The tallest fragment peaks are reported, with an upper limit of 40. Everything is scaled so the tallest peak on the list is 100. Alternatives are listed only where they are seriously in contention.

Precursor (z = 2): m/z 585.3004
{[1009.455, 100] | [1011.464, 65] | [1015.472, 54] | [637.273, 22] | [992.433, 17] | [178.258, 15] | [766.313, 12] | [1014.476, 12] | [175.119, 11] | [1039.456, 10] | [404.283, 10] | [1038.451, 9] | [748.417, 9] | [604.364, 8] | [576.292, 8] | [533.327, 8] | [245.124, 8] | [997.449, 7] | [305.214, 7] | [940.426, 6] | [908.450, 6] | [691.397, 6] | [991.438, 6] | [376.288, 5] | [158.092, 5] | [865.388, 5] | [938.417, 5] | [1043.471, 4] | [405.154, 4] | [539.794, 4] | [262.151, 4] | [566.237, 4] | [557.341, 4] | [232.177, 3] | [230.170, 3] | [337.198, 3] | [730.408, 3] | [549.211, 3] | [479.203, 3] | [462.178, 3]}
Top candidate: (tmtpro)-VEASGC(cam)SR [very strong]
Formula: C40[13C]7H81N13[15N]2O17S
Theoretical neutral mass: 1168.5831 Da
Error: +2.7 ppm
Matched intensity: 30%
Bond coverage: 7 of 7
Stretches of unproven order: none
Interpreted peaks:
y6	637.273
y7	766.313
y1	175.119
b1	404.283
b5	748.417
b3	604.364
parent-H2O^2	576.292
b2	533.327
y2-NH3	245.124
tag ion	305.214
b6	908.450
b4	691.397
a1	376.288
y1-NH3	158.092
y3-NH3	405.154
y2	262.151
y5	566.237
b5-H2O	730.408
y5-NH3	549.211
y4	479.203
y4-NH3	462.178

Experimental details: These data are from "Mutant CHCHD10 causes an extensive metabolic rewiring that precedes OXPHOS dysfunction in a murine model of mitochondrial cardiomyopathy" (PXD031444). Origin (species): Mus musculus. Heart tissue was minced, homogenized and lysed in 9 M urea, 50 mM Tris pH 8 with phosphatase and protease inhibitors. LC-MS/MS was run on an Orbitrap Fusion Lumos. Sample conditions: material: heart. Peptides were produced with trypsin as the protease. Fragmentation was carried out by HCD, with Orbitrap Fusion Lumos as the instrument.